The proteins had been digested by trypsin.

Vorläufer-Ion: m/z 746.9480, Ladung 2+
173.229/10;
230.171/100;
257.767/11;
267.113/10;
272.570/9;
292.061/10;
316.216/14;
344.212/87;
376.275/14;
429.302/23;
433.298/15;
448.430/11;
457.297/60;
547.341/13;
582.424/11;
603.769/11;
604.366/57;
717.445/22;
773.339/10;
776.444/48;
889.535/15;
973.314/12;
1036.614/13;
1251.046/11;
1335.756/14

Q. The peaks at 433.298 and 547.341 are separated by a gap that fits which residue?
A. Here the gap is 114.043, a match for asparagine (N) with its residue mass of 114.043.

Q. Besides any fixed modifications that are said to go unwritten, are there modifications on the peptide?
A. Yes. Modification list: a TMT 6/10/11-plex tag on the N-terminus and a TMT 6/10/11-plex tag on K9.

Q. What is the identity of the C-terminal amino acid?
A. K, that is, lysine.

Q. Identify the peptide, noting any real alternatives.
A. (tmt)-NIFLTQNGK(tmt)
Probability correct: 0.99

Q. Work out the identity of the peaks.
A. intact tag = 230.171; a1+ = 316.216; b1+ = 344.212; y1+ = 376.275; a2+ = 429.302; y2+ = 433.298; b2+ = 457.297; y3+ = 547.341; b3+ = 604.366; b4+ = 717.445; y5+ = 776.444; y6+ = 889.535

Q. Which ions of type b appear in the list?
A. b1, b2, b3 and b4.

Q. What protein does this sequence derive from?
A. Serine/threonine-protein kinase Nek3 (NEK3, P51956), residues 132 to 140.

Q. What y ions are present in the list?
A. y1, y2, y3, y5 and y6.

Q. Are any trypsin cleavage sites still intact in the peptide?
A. No, none.